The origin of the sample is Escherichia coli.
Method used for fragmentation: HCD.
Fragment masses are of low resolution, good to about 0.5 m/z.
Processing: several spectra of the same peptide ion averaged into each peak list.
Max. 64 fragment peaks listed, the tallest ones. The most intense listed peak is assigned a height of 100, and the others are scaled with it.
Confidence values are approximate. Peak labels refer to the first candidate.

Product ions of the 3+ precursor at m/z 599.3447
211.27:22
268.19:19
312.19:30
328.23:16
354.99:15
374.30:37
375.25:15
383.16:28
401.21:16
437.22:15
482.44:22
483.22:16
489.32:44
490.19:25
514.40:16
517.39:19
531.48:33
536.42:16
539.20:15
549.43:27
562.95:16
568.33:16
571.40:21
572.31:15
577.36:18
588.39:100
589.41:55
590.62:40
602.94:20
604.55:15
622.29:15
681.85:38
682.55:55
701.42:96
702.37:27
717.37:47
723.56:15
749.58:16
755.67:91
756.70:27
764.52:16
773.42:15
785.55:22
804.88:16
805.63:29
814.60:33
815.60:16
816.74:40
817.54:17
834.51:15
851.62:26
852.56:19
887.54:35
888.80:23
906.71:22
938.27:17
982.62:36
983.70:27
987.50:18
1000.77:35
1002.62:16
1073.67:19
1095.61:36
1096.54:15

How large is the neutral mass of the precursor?
1795.012 Da, found by subtracting 1.00728 from the m/z and multiplying the difference by 3.

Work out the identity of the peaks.
374.30 → y3 +QAR
489.32 → y4 +D
588.39 → y5 +V
701.42 → y6 +L
814.60 → y7 +L
1002.62 → y9 +GM
1073.67 → y10 +A
723.56 → b6
851.62 → b8 +AG
982.62 → b9 +M
1095.61 → b10 +L
571.40 → y5-NH3
834.51 → y15 2+ or b8-NH3
702.37 → y6 isotope
815.60 → y7 isotope
983.70 → b9 isotope
1096.54 → b10 isotope

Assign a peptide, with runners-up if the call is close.
1. KVL(+6)FTQAGMLLVDQAR | very strong, 99%

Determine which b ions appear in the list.
b6, b8, b9 and b10.

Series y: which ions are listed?
y3, y4, y5, y6, y7, y9 and y10.